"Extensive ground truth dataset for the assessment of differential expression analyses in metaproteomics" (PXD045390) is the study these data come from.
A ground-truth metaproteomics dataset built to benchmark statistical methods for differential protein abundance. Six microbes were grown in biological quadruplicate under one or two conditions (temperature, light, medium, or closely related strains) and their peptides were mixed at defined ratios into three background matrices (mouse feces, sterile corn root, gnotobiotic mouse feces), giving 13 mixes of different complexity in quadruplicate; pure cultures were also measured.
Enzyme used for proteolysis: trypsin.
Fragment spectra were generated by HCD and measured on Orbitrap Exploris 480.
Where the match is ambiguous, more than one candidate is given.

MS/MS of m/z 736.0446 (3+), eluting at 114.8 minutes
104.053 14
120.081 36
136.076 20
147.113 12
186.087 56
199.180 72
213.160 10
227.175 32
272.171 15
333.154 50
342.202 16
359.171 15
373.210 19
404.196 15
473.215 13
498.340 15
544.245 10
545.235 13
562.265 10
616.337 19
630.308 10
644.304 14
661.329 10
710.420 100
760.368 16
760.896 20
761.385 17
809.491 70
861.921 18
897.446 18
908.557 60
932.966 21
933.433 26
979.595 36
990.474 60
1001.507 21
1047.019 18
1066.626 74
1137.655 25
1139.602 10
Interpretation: ILDAASDERPFLFDVGDAVR (highly likely, 90%)
Mods: none | Monoisotopic mass: 2205.1066 Da | Explained intensity: 30% | Cleavages seen: 7 of 19 | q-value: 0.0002
Peak identities: 120.081 immonium F, 199.180 a2, 227.175 b2, 342.202 b3, 616.337 y6, 760.896 y13^2, 861.921 y15^2, 897.446 y16^2, 932.966 y17^2, 990.474 y18^2, 1047.019 y19^2